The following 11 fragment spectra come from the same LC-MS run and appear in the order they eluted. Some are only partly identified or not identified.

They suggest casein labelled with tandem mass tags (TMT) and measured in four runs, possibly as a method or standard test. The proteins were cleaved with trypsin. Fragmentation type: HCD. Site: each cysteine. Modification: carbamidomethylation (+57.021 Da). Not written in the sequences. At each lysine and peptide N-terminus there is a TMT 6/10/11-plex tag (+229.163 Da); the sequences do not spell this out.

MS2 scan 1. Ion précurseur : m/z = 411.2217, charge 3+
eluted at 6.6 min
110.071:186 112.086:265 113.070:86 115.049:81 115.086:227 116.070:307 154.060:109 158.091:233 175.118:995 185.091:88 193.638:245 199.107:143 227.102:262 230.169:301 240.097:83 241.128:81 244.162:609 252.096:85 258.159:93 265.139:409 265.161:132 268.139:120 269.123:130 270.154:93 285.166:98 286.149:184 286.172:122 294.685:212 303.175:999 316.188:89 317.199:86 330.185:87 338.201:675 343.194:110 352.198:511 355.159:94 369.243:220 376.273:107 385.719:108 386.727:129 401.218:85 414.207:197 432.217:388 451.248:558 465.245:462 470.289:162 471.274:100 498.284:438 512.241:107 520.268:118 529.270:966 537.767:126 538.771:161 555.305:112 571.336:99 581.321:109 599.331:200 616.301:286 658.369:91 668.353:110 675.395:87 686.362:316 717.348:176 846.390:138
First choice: RETSPEQR
ID confidence: confident
Alternative assignments: n/a
Formula: C47[13C]4H87N16[15N]O18
Precursor error: -7.0 ppm
Labelled peaks: 112.086 imm. R-NH3 | 158.091 y_1-NH3 | 175.118 y_1 | 185.091 internal SP | 193.638 b_1++ | 199.107 internal PE-CO | 227.102 internal PE | 230.169 intact tag | 258.159 b_2++ | 265.139 y_4++ | 285.166 y_2-H2O | 286.149 y_2-NH3 | 303.175 y_2 | 343.194 b_4-H2O++ | 352.198 b_4++ | 355.159 internal PEQ | 414.207 y_3-H2O | 432.217 y_3 | 465.245 b_6++ | 498.284 b_2-NH3 | 512.241 y_4-NH3 | 520.268 b_7-H2O++ | 529.270 y_4 | 599.331 b_3-NH3 | 616.301 y_5 | 686.362 b_4-NH3 | 717.348 y_6 | 846.390 y_7

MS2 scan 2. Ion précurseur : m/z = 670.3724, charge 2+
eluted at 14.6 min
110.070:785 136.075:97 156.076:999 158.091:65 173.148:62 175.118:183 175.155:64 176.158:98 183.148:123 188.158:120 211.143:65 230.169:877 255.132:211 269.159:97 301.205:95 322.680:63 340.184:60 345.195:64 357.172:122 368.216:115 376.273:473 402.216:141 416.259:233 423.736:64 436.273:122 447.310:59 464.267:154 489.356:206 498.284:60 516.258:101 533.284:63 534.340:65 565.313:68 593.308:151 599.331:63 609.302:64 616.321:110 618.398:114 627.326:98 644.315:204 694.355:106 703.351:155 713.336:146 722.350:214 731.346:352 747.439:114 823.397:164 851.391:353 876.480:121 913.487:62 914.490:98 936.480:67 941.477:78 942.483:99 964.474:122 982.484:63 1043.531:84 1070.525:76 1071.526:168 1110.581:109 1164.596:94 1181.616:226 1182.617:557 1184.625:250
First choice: FSQ(+0.98)EEIK
ID confidence: fairly confident
Alternative assignments: FSEEELK (doubtful)
Different peptides fit this precursor.
Formula: C55[13C]8H100N10[15N]2O19
Precursor error: -10.0 ppm
Labelled peaks for the leading candidate: 230.169 intact tag | 376.273 y_1 | 436.273 a_2 | 464.267 b_2 | 489.356 y_2 | 565.313 a_3 | 593.308 b_3 | 618.398 y_3 | 694.355 a_4 | 722.350 b_4 | 747.439 y_4 | 823.397 a_5 | 851.391 b_5 | 876.480 y_5 | 936.480 a_6 | 964.474 b_6

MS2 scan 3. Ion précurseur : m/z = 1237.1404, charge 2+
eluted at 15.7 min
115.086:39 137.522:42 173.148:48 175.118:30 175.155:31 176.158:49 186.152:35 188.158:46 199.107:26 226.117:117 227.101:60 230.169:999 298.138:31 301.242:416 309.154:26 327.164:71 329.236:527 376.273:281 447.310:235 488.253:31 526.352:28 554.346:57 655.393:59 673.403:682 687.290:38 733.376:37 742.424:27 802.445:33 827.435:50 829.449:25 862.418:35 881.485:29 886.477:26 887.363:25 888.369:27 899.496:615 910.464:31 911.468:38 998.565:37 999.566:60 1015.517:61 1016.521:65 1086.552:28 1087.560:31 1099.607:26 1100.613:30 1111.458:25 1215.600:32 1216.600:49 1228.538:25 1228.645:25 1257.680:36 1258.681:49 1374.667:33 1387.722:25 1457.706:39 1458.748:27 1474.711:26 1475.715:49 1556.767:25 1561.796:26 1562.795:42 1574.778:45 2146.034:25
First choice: VPQTSSGEAEGTTVPEPEAK selected as M+1
ID confidence: confident
Alternative assignments: n/a
Formula: C100[13C]8H176N24[15N]2O39
Labelled peaks: 199.107 internal PE-CO | 226.117 internal PQ | 227.101 internal PE | 230.169 intact tag | 298.138 internal PEA | 301.242 a_1 | 309.154 internal PQT-H2O | 327.164 internal PQT | 329.236 b_1 | 376.273 y_1 | 447.310 y_2 | 526.352 a_3 | 554.346 b_3 | 655.393 b_4 | 673.403 y_4 | 742.424 b_5 | 802.445 y_5 | 829.449 b_6 | 881.485 y_6-H2O | 886.477 b_7 | 899.496 y_6 | 998.565 y_7 | 999.566 y_7 iso1 | 1015.517 b_8 | 1016.521 b_8 iso1 | 1086.552 b_9 | 1087.560 b_9 iso1 | 1099.607 y_8 | 1100.613 y_8 iso1 | 1215.600 b_10 | 1216.600 b_10 iso1 | 1257.680 y_10 | 1258.681 y_10 iso1 | 1474.711 b_13 | 1475.715 b_13 iso1

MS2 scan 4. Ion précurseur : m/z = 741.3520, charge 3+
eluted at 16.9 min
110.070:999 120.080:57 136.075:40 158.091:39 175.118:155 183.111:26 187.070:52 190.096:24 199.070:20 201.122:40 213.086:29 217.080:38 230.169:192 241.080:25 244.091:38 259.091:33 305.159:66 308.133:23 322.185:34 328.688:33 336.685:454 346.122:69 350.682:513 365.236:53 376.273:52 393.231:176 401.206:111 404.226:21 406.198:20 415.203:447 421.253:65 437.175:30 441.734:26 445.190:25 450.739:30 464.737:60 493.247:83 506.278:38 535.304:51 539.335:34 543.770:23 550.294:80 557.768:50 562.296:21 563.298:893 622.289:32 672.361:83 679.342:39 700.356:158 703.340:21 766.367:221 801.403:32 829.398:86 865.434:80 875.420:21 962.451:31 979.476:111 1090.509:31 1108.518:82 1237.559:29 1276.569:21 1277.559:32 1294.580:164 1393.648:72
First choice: YP(+15.99)GHEVGEENVSEEVFR
ID confidence: fairly confident
Alternative assignments: n/a
Formula: C94[13C]4H145N24[15N]O34
Precursor error: -6.7 ppm
Labelled peaks: 110.070 imm. H | 120.080 imm. F | 136.075 imm. Y | 158.091 y_1-NH3 | 175.118 y_1 | 187.070 internal GE | 199.070 internal SE-H2O | 217.080 internal SE | 230.169 intact tag | 241.080 internal EE-H2O | 244.091 internal EN | 259.091 internal EE | 305.159 y_2-NH3 | 308.133 internal P(+15.99)GH | 322.185 y_2 | 346.122 internal SEE | 350.682 b_4++ | 365.236 a_1 | 393.231 b_1 | 404.226 y_3-NH3 | 406.198 b_5-H2O++ | 415.203 b_5++ | 421.253 y_3 | 437.175 internal P(+15.99)GHE | 445.190 internal VSEE | 464.737 b_6++ | 493.247 b_7++ | 506.278 b_2 | 535.304 a_3 | 550.294 y_4 | 557.768 b_8++ | 563.298 b_3 | 622.289 b_9++ | 672.361 a_4 | 679.342 y_5 | 700.356 b_4 | 766.367 y_6 | 801.403 a_5 | 829.398 b_5 | 865.434 y_7 | 962.451 y_8-NH3 | 979.476 y_8 | 1090.509 y_9-H2O | 1108.518 y_9 | 1237.559 y_10 | 1276.569 y_11-H2O | 1277.559 y_11-NH3 | 1294.580 y_11 | 1393.648 y_12

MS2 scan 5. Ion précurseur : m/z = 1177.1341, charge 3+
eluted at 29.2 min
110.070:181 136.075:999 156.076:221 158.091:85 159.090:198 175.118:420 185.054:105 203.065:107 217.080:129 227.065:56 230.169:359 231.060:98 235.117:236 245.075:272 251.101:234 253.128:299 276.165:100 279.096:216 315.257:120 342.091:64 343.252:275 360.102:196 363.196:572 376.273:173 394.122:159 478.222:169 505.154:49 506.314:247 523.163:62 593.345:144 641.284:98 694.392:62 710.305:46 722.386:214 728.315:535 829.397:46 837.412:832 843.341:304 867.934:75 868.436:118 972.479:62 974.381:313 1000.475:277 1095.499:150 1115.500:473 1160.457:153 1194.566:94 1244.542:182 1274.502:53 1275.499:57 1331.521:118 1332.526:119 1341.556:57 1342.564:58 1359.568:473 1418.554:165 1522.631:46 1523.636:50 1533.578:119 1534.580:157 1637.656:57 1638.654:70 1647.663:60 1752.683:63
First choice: LYSEDYDEDYDDELDSGNWMDSYDSTR selected as M+2
ID confidence: confident
Alternative assignments: n/a
Formula: C147[13C]4H208N33[15N]O62S
Labelled peaks: 136.075 imm. Y | 158.091 y_1-NH3 | 159.090 imm. W | 175.118 y_1 | 185.054 internal DS-H2O | 203.065 internal DS | 217.080 internal SE | 227.065 internal ED-H2O | 230.169 intact tag | 231.060 internal DD | 245.075 internal ED | 251.101 internal YS | 276.165 y_2 | 279.096 internal DY | 315.257 a_1 | 342.091 internal DED-H2O | 343.252 b_1 | 360.102 internal DED | 363.196 y_3 | 394.122 internal DYD | 478.222 y_4 | 506.314 b_2 | 523.163 internal EDYD | 593.345 b_3 | 641.284 y_5 | 694.392 a_4 | 710.305 y_6-H2O | 722.386 b_4 | 728.315 y_6 | 837.412 b_5 | 843.341 y_7 | 972.479 a_6 | 974.381 y_8 | 1000.475 b_6 | 1115.500 b_7 | 1160.457 y_9 | 1244.542 b_8 | 1274.502 y_10 | 1275.499 y_10 iso1 | 1331.521 y_11 | 1332.526 y_11 iso1 | 1341.556 b_9-H2O | 1342.564 b_9-H2O iso1 | 1359.568 b_9 | 1418.554 y_12 | 1522.631 b_10 | 1523.636 b_10 iso1 | 1533.578 y_13 | 1534.580 y_13 iso1 | 1637.656 b_11 | 1638.654 b_11 iso1 | 1752.683 b_12

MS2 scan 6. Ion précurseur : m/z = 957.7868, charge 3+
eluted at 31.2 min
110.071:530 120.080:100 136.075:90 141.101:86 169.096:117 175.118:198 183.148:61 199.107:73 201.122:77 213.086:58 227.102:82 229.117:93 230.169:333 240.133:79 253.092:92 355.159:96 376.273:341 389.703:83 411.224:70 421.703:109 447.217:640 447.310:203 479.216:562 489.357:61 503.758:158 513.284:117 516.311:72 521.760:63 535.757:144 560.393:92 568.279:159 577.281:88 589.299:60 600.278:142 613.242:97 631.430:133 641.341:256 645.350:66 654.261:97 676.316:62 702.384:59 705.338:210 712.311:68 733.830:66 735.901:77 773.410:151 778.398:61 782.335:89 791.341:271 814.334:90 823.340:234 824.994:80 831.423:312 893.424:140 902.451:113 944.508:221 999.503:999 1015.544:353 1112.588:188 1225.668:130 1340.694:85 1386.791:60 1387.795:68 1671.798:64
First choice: M(+15.99)AEQHDLETDDDLLPEQEEVIR selected as M+1
ID confidence: confident
Alternative assignments: n/a
Formula: C117[13C]4H193N30[15N]O47S
Labelled peaks: 110.071 imm. H | 175.118 y_1 | 199.107 internal PE-CO | 201.122 internal DL-CO | 227.102 internal PE | 229.117 internal DL | 230.169 intact tag | 253.092 internal HD | 355.159 internal PEQ | 421.703 b_5++ | 479.216 b_6++ | 513.284 b_3-CH4SO | 516.311 y_4 | 535.757 b_7++ | 577.281 b_3 | 600.278 b_8++ | 613.242 internal PEQEE | 641.341 b_4-CH4SO | 645.350 y_5 | 705.338 b_4 | 712.311 internal PEQEEV | 773.410 y_6 | 778.398 b_5-CH4SO | 814.334 b_12-H2O++ | 823.340 b_12++ | 893.424 b_6-CH4SO | 902.451 y_7 | 999.503 y_8 | 1112.588 y_9 | 1225.668 y_10 | 1340.694 y_11 | 1671.798 y_14

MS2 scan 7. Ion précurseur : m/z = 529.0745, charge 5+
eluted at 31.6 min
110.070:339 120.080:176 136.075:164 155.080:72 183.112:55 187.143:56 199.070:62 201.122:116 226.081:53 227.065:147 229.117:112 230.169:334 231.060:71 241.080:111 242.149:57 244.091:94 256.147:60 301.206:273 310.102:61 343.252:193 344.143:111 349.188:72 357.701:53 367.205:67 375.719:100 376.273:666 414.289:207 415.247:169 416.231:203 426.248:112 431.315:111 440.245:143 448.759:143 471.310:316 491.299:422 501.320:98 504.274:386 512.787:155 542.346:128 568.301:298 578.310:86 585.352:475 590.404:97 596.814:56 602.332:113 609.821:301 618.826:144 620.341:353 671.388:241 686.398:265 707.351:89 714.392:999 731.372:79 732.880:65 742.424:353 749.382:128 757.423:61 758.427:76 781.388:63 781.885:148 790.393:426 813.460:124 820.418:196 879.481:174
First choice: ALQEAHQQTLDDLQAEEDK selected as M+1
ID confidence: confident
Alternative assignments: n/a
Formula: C106[13C]8H184N28[15N]2O41
Labelled peaks: 110.070 imm. H | 201.122 internal LD-CO | 229.117 internal LD | 230.169 intact tag | 231.060 internal DD | 242.149 internal LQ | 301.206 b_1 | 344.143 internal LDD | 376.273 y_1 | 414.289 b_2 | 440.245 b_6++ | 491.299 y_2 | 504.274 b_7++ | 542.346 b_3 | 568.301 b_8++ | 602.332 y_3-H2O | 609.821 b_9-H2O++ | 618.826 b_9++ | 620.341 y_3 | 671.388 b_4 | 731.372 y_4-H2O | 732.880 b_11++ | 742.424 b_5 | 749.382 y_4 | 781.388 b_12-H2O++ | 781.885 b_12-NH3++ | 790.393 b_12++ | 820.418 y_5 | 879.481 b_6

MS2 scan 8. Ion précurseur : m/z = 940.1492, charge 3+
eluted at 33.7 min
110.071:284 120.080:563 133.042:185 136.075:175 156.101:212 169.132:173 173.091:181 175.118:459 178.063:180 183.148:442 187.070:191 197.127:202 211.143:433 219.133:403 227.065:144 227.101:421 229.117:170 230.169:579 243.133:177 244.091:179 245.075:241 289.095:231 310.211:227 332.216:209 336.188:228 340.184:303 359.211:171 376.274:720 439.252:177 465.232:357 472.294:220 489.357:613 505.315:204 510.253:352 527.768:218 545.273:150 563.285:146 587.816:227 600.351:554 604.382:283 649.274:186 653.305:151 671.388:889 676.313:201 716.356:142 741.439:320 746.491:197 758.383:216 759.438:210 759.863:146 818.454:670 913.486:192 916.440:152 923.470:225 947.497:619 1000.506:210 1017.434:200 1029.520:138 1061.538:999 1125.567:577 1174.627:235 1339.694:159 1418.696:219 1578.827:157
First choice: EVQDGIELQAGDEVEFSVILNQR selected as M+1
ID confidence: tentative
Alternative assignments: YNYATSQLFEPQCLRCIIRR selected as M+1 (doubtful)
Different peptides fit this precursor.
Labelled peaks for the leading candidate: 120.080 imm. F | 175.118 y_1 | 230.169 intact tag | 359.211 b_1 | 716.356 y_12-NH3++ | 758.383 b_5 | 1000.506 b_7

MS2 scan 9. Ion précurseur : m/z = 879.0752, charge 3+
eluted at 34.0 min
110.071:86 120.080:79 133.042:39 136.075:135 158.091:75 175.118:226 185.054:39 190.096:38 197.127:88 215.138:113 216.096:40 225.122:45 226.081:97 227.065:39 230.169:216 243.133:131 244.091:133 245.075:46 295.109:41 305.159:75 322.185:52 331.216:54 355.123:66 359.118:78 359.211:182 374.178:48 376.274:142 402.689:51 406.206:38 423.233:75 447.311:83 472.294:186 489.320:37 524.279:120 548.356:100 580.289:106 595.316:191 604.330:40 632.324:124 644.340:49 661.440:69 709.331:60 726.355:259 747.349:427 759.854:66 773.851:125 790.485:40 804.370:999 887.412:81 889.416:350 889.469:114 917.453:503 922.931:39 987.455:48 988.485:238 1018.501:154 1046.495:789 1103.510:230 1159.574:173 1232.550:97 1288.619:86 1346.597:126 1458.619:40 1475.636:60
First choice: ELCDGLELENEDVYMATTFR selected as M+1
ID confidence: confident
Alternative assignments: n/a
Formula: C110[13C]4H177N26[15N]O40S2
Labelled peaks: 120.080 imm. F | 133.042 imm. C(cam) | 136.075 imm. Y | 158.091 y_1-NH3 | 175.118 y_1 | 215.138 internal LE-CO | 216.096 internal EN-CO | 225.122 internal LE-H2O | 226.081 internal EN-H2O | 227.065 internal ED-H2O | 230.169 intact tag | 243.133 internal LE | 244.091 internal EN | 245.075 internal ED | 295.109 internal YM | 305.159 y_2-NH3 | 322.185 y_2 | 331.216 a_1 | 359.118 internal NED | 359.211 b_1 | 406.206 y_3-NH3 | 423.233 y_3 | 472.294 b_2 | 524.279 y_4 | 595.316 y_5 | 604.330 a_3 | 632.324 b_3 | 709.331 y_6-NH3 | 726.355 y_6 | 747.349 b_4 | 804.370 b_5 | 889.416 y_7 | 917.453 b_6 | 988.485 y_8 | 1018.501 a_7 | 1046.495 b_7 | 1103.510 y_9 | 1159.574 b_8 | 1232.550 y_10 | 1288.619 b_9 | 1346.597 y_11 | 1458.619 y_12-NH3 | 1475.636 y_12

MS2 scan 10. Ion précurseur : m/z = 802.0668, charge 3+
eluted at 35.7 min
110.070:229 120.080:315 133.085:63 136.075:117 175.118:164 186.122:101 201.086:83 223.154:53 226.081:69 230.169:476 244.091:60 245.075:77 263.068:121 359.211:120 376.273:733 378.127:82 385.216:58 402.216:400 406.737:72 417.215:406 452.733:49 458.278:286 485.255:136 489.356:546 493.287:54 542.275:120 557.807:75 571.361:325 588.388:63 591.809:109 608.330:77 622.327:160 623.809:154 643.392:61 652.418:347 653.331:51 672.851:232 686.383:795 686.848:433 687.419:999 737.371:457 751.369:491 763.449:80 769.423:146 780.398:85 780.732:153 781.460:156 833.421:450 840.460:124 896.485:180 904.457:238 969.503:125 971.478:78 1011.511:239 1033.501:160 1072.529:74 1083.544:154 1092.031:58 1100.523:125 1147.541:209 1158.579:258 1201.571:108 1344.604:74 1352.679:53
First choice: EVLDM(+15.99)AENVFDDEYLK
ID confidence: confident
Alternative assignments: n/a
Formula: C101[13C]8H168N20[15N]2O36S
Precursor error: -5.6 ppm
Labelled peaks: 120.080 imm. F | 136.075 imm. Y | 201.086 internal AE | 226.081 internal EN-H2O | 230.169 intact tag | 244.091 internal EN | 245.075 internal DE | 263.068 internal DM(+15.99) | 359.211 b_1 | 376.273 y_1 | 378.127 internal FDD | 458.278 b_2 | 489.356 y_2 | 571.361 b_3 | 652.418 y_3 | 686.383 b_4 | 763.449 y_4-H2O | 769.423 b_5-CH4SO | 780.732 precursor-CH4SO+++ | 781.460 y_4 | 833.421 b_5 | 840.460 b_6-CH4SO | 896.485 y_5 | 904.457 b_6 | 969.503 b_7-CH4SO | 1011.511 y_6 | 1033.501 b_7 | 1083.544 b_8-CH4SO | 1147.541 b_8 | 1158.579 y_7

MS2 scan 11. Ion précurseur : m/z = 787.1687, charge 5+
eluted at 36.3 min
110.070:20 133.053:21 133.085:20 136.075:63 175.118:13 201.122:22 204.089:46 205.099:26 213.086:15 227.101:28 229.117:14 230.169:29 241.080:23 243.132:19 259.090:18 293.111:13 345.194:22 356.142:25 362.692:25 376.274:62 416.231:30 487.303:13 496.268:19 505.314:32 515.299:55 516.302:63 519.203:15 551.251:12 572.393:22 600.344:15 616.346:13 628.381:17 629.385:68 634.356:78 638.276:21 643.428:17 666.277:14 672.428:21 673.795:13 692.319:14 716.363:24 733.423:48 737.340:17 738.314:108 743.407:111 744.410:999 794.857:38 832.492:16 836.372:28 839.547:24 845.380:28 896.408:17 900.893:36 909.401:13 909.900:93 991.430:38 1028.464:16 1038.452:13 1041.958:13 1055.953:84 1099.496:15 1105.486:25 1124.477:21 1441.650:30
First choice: EEERDEEEAEITEYEVLEEPEEYVVEEK selected as M+1
ID confidence: confident
Alternative assignments: n/a
Formula: C164[13C]8H262N34[15N]2O68
Labelled peaks: 136.075 imm. Y | 230.169 intact tag | 356.142 internal EEP | 376.274 y_1 | 487.303 y_2-H2O | 505.314 y_2 | 519.203 internal PEEY | 616.346 y_3-H2O | 634.356 y_3 | 638.276 b_8++ | 673.795 b_9++ | 733.423 y_4 | 738.314 b_10++ | 794.857 b_11++ | 832.492 y_5 | 836.372 b_12-H2O++ | 845.380 b_12++ | 900.893 b_13-H2O++ | 909.900 b_13++ | 991.430 b_14++ | 1055.953 b_15++ | 1105.486 b_16++